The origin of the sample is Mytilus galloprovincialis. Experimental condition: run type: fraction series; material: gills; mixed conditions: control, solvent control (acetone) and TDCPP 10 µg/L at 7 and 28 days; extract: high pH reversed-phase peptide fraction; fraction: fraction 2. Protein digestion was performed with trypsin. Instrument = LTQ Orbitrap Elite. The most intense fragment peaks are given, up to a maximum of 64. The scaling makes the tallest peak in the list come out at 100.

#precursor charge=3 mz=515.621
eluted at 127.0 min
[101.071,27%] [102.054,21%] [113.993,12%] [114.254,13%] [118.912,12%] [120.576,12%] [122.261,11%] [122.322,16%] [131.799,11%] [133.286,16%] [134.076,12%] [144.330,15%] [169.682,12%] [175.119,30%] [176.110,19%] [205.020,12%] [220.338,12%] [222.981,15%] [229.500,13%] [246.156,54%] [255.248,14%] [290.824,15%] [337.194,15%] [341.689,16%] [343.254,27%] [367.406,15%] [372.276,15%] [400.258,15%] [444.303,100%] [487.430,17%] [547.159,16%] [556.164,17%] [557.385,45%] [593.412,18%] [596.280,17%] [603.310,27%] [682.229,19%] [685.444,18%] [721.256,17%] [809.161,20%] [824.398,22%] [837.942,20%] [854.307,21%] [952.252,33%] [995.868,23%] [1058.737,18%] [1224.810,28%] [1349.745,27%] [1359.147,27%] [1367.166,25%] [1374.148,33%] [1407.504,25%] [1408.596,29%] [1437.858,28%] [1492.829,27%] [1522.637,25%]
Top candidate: (tmt)-ITIQQELEDAR
Conf.: near certain
PTMs: a TMT 6/10/11-plex tag on the N-terminus | Molecular formula: C63[13C]4H114N17[15N]O23 | Share of listed intensity explained: 29% | Cleavages seen: 7 of 10 | Stretches of unproven order: Q5-E6, L7-D9
Assigned peaks:
  101.071 imm. Q
  102.054 imm. E
  175.119 y1
  246.156 y2
  343.254 b1
  444.303 b2
  557.385 b3
  603.310 y5
  685.444 b4